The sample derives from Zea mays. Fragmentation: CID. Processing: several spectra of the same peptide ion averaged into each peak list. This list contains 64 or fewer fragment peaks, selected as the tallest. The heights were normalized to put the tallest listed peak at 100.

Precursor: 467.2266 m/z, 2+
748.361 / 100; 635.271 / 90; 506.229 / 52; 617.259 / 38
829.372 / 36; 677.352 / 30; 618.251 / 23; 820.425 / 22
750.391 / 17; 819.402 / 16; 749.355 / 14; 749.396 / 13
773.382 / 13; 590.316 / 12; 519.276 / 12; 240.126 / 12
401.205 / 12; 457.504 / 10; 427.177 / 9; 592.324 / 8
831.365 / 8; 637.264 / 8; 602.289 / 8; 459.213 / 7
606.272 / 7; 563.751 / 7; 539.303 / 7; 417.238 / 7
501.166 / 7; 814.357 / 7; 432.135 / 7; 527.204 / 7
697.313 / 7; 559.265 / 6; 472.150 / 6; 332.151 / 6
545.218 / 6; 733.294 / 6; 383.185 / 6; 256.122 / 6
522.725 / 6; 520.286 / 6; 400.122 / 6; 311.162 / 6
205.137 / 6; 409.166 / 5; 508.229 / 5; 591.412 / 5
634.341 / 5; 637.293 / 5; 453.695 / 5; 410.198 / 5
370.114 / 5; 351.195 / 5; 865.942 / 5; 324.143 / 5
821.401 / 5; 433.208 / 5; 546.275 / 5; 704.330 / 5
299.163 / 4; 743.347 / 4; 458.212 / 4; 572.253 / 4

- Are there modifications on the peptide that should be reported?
  No, none.

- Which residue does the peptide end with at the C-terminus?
  That is lysine (K).

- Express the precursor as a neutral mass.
  A neutral mass of 932.439 Da follows from (m/z − 1.00728) × 2.

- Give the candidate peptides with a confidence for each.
  NAIEGMNGK 0.99

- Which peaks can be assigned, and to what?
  {"748.361": "y7", "635.271": "y6", "506.229": "y5", "617.259": "y6-H2O", "618.251": "y6-NH3", "819.402": "y8", "749.355": "y7 isotope", "401.205": "y8-H2O 2+", "410.198": "y8 2+", "299.163": "b3", "458.212": "precursor-H2O 2+"}